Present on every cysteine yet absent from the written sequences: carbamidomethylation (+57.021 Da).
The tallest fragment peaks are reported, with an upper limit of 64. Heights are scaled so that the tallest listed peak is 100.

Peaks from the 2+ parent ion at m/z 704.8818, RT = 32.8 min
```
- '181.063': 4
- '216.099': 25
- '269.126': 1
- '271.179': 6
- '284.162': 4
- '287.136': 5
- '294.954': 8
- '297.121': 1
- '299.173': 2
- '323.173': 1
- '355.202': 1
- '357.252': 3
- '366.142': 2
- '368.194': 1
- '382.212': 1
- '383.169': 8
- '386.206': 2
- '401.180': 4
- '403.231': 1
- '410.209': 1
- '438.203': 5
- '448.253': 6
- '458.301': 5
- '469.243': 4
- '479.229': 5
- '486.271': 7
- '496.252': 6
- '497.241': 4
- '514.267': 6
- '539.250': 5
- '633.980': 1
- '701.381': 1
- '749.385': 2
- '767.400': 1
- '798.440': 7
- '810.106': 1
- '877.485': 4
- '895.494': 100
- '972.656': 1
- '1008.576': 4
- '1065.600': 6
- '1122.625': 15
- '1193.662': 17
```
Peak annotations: 357.252: y3 | 458.301: y4 | 701.381: y6 | 798.440: y7 | 895.494: y8 | 448.253: y8(2+) | 1008.576: y9 | 1065.600: y10 | 1122.625: y11 | 1193.662: y12 | 216.099: b2 | 287.136: b3 | 401.180: b5 | 514.267: b6 | 877.485: y8-18 | 269.126: b3-18 | 383.169: b5-18 | 496.252: b6-18 | 497.241: b6-17 | 486.271: a6 | 299.173: int. AGGL | 323.173: int. PPQ | 438.203: int. PPQD | 539.250: int. PPQDT
Leading candidate: SQAGGLPPQDTPIK [99%]
Modified residues: none
Protein's organism: Homo sapiens

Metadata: The sample comes from Homo sapiens. Fragmentation technique: HCD.